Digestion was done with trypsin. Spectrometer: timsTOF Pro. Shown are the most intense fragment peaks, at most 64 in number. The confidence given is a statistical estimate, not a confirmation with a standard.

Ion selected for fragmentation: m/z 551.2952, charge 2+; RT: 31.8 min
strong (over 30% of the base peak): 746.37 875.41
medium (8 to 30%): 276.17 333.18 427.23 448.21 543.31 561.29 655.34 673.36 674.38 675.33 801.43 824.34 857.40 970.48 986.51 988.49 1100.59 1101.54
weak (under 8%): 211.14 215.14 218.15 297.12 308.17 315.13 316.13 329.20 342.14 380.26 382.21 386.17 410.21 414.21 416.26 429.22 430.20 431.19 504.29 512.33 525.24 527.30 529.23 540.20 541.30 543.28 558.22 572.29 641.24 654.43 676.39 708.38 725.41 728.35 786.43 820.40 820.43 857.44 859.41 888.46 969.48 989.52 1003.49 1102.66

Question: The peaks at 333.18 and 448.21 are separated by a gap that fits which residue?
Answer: Spacing 115.03 -> aspartate (D), residue mass 115.03.

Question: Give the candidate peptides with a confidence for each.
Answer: LLEANIDDAK (0.99)

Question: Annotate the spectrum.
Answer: 218.15 is y2 +AK; 333.18 is y3 +D; 448.21 is y4 +D; 561.29 is y5 +I; 675.33 is y6 +N; 746.37 is y7 +A; 875.41 is y8 +E; 988.49 is y9 +L; 541.30 is b5; 430.20 is y4-18; 543.28 is y5-18; 728.35 is y7-18; 857.40 is y8-18; 970.48 is y9-18; 297.12 is int(EAN-18); 315.13 is int(EAN)

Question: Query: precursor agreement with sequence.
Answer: The theoretical m/z is 551.2930, which gives an error of +4.1 ppm.